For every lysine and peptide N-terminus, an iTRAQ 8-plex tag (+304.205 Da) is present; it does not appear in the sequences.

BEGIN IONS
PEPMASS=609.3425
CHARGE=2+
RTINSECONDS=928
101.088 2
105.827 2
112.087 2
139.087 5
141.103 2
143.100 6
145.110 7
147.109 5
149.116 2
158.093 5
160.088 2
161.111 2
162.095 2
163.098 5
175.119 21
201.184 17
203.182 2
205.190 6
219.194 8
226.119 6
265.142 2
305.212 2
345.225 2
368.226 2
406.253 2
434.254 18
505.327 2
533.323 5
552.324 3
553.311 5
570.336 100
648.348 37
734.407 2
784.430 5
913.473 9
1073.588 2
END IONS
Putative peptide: EVDPQGLR
Est. probability: 98%
Chemical formula: C45[13C]7H88N15[15N]O17
Calculated mass: 1216.6719 Da
Cleavages seen: 5 of 7
Protein: Interferon-induced GTP-binding protein Mx (A0A3Q1FS68)
Residues: 192-199
Organism: Acanthochromis polyacanthus
Stretches of unproven order: P4-Q5, G6-L7
Explained peaks: R-NH3 immonium at 112.087, y1-NH3 at 158.093, y1 at 175.119, internal PQ at 226.119, tag ion at 305.212, y3 at 345.225, b1 at 434.254, a2 at 505.327, b2 at 533.323, y5-NH3 at 553.311, y5 at 570.336, b3 at 648.348, y7 at 784.430

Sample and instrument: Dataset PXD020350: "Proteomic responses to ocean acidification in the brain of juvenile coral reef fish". Source organism: Acanthochromis polyacanthus. Sample conditions: material: whole brain; time: juvenile, 5 weeks old; extract: protein, tryptic peptides, SCX fractionated; mixed channels: control and elevated CO2 (short-term, long-term, inter-generational) for sensitive and tolerant parental phenotypes. Enzymatic digestion was performed using trypsin. Instrument = Q Exactive HF.